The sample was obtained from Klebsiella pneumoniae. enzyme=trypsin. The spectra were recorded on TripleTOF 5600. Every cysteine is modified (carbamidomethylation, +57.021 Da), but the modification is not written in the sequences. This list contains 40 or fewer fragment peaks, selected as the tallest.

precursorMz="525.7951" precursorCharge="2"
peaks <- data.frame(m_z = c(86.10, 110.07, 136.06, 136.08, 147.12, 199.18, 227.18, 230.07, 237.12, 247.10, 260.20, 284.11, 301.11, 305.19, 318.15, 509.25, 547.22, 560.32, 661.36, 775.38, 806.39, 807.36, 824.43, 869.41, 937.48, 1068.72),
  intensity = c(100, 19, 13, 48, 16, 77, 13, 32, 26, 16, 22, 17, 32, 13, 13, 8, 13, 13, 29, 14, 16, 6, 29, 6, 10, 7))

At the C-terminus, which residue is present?
That is lysine (K).

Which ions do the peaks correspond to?
147.12 -> y1+ +K, 260.20 -> y2+ +L, 661.36 -> y6+, 824.43 -> y7+ +Y, 937.48 -> y8+ +I, 806.39 -> y7-H2O+, 199.18 -> a2+, 301.11 -> int AND, 86.10 -> L/I immonium, 136.08 -> Y immonium

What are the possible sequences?
1. LIYTANDLK (prob. 99%)

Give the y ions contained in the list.
y1, y2, y6, y7 and y8.

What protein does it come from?
3-hydroxydecanoyl-[acyl-carrier-protein] dehydratase (fabA, A6T748), residues 154 to 162.

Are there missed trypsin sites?
No site was missed.

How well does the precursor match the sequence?
The m/z should be 525.7951 in theory, so the error is -0.1 ppm.